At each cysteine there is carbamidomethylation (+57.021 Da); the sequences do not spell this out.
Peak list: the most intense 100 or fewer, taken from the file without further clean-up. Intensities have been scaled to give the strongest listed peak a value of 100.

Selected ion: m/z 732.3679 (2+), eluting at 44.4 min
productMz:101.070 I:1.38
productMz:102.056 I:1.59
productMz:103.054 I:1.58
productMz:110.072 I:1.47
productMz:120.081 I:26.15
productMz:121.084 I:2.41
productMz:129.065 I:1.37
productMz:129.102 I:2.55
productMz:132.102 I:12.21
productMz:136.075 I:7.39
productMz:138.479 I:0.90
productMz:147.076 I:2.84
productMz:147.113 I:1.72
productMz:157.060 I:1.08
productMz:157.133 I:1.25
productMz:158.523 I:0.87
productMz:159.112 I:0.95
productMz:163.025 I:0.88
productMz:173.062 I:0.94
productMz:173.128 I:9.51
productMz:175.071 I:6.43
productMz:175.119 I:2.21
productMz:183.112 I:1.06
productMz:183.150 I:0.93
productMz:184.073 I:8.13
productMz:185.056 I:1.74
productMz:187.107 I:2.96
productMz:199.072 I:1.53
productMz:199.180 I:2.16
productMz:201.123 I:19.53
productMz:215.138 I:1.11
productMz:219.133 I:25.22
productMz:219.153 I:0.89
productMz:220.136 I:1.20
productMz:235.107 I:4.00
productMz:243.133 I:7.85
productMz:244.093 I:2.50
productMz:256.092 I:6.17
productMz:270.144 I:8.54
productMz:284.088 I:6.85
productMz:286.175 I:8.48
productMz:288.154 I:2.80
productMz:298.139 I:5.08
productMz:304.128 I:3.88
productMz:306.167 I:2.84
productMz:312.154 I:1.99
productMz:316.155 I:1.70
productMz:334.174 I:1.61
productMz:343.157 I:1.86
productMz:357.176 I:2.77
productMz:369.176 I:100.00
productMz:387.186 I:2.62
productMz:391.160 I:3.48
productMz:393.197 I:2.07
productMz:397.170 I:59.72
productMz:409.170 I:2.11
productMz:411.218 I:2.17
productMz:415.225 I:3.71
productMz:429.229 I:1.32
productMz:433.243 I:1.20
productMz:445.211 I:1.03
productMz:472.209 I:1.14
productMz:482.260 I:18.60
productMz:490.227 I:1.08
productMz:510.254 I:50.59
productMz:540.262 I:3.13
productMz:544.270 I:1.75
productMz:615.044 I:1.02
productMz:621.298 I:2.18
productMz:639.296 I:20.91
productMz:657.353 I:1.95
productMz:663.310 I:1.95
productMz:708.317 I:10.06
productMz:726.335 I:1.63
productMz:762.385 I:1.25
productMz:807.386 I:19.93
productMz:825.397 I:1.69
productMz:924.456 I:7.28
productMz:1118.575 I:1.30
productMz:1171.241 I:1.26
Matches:
- [Gln->pyro-Glu]-QGDIIESVVFSSSL 0.99
Elemental formula: C65H102N14O24
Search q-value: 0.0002
Protein match: Peptidyl-prolyl cis-trans isomerase (ppiA, O25982)
Residues: 150-163
Protein's organism: Helicobacter pylori
Observed mass: 1462.721 Da
Fragment ions: 132.102 [y1], 219.133 [y2], 306.167 [y3], 393.197 [y4], 540.262 [y5], 284.088 [b3], 397.170 [b4], 510.254 [b5], 639.296 [b6], 726.335 [b7], 825.397 [b8], 924.456 [b9], 201.123 [y2-H2O], 288.154 [y3-H2O], 708.317 [b7-H2O], 807.386 [b8-H2O], 256.092 [a3], 369.176 [a4], 482.260 [a5], 147.076 [internal SS-CO], 157.060 [internal SS-H2O], 159.112 [internal SV-CO], 175.071 [internal SS], 187.107 [internal SV], 215.138 [internal IE-CO], 235.107 [internal FS], 243.133 [internal IE], 286.175 [internal SVV], 334.174 [internal VFS], 409.170 [internal FSSS], 433.243 [internal SVVF], 101.070 [Imm-Q], 102.056 [Imm-E], 120.081 [Imm-F], 121.084 [Imm-F 13C], 220.136 [y2 13C]

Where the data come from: The protein sample was treated with trypsin for digestion.